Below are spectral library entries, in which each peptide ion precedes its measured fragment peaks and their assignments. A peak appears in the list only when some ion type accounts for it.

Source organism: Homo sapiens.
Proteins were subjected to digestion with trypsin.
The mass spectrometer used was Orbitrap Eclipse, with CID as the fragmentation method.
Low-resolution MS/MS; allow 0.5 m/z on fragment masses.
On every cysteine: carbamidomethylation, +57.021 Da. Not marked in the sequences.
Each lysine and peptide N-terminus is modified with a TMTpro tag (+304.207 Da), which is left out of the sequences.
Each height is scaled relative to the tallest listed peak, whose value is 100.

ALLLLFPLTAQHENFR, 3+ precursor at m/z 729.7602
607.00;100 y10++
451.34;78 y7++
812.30;75 b12++
828.65;56 b5+
975.69;49 b6+
1212.70;48 y10+
715.55;46 b4+
680.54;30 y11++
1213.66;27 y10+ iso1
602.46;23 b3+
829.63;23 b5+ iso1
976.71;23 b6+ iso1
702.47;23 y5+
830.49;20 y6+
901.41;18 y7+
716.55;18 b4+ iso1
1002.59;17 y8+
876.67;12 b13++
670.59;9 b10-H2O++
603.40;9 b3+ iso1
Est. probability: 99%